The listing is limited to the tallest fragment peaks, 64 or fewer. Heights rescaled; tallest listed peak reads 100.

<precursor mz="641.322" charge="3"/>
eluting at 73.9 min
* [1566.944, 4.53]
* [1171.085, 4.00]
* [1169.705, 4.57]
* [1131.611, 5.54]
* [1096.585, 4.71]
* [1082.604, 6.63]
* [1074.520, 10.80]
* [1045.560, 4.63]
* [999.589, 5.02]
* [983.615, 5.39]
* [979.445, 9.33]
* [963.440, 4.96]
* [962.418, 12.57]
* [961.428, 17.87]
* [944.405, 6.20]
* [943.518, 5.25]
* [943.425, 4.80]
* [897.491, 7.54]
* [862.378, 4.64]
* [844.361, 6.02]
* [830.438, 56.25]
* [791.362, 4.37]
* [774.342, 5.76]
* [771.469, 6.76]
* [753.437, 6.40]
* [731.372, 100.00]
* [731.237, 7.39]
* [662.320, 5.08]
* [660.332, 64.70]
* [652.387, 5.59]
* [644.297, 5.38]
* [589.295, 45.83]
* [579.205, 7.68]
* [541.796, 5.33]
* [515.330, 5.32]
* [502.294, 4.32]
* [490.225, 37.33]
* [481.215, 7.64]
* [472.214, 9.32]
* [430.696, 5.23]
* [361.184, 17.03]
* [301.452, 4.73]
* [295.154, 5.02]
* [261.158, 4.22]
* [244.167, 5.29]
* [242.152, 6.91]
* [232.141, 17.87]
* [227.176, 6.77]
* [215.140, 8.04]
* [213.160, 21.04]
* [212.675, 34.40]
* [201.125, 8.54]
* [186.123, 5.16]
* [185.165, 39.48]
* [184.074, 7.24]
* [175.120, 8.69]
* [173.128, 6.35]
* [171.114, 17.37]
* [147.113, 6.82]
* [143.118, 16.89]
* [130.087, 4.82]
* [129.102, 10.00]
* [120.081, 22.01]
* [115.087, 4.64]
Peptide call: VLSDDNFSTIVAAVEEGR - firm
Modified residues: none; Backbone bonds with an ion: 12 of 17; Species: Danio rerio; Measured neutral mass: 1920.944 Da; Termini: one end was not made by the enzyme
Assigned peaks:
* [1566.944, 4.53] = ?
* [1171.085, 4.00] = ?
* [1169.705, 4.57] = ?
* [1131.611, 5.54] = y11
* [1096.585, 4.71] = ?
* [1082.604, 6.63] = ?
* [1074.520, 10.80] = b10-H2O
* [1045.560, 4.63] = ?
* [999.589, 5.02] = ?
* [983.615, 5.39] = ?
* [979.445, 9.33] = b9
* [963.440, 4.96] = ?
* [962.418, 12.57] = b9-NH3
* [961.428, 17.87] = b9-H2O
* [944.405, 6.20] = ?
* [943.518, 5.25] = y9
* [943.425, 4.80] = ?
* [897.491, 7.54] = ?
* [862.378, 4.64] = ?
* [844.361, 6.02] = ?
* [830.438, 56.25] = y8
* [791.362, 4.37] = b7
* [774.342, 5.76] = b7-NH3
* [771.469, 6.76] = ?
* [753.437, 6.40] = ?
* [731.372, 100.00] = y7
* [731.237, 7.39] = ?
* [662.320, 5.08] = ?
* [660.332, 64.70] = y6
* [652.387, 5.59] = ?
* [644.297, 5.38] = b6
* [589.295, 45.83] = y5
* [579.205, 7.68] = ?
* [541.796, 5.33] = ?
* [515.330, 5.32] = ?
* [502.294, 4.32] = ?
* [490.225, 37.33] = y4
* [481.215, 7.64] = ?
* [472.214, 9.32] = y4-H2O
* [430.696, 5.23] = ?
* [361.184, 17.03] = y3
* [301.452, 4.73] = ?
* [295.154, 5.02] = y5^2+
* [261.158, 4.22] = ?
* [244.167, 5.29] = ?
* [242.152, 6.91] = VAA internal
* [232.141, 17.87] = y2
* [227.176, 6.77] = ?
* [215.140, 8.04] = TI internal
* [213.160, 21.04] = b2
* [212.675, 34.40] = ?
* [201.125, 8.54] = LS internal
* [186.123, 5.16] = ?
* [185.165, 39.48] = a2
* [184.074, 7.24] = ?
* [175.120, 8.69] = y1
* [173.128, 6.35] = LS-CO internal
* [171.114, 17.37] = VA internal
* [147.113, 6.82] = ?
* [143.118, 16.89] = VA-CO internal
* [130.087, 4.82] = ?
* [129.102, 10.00] = ?
* [120.081, 22.01] = Imm-F
* [115.087, 4.64] = ?

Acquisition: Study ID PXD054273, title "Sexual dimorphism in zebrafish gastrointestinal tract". This one is from Danio rerio. Experimental condition: material: gastrointestinal tract. The digest was prepared with trypsin. For these measurements the instrument was Q Exactive HF and fragmentation was done by HCD.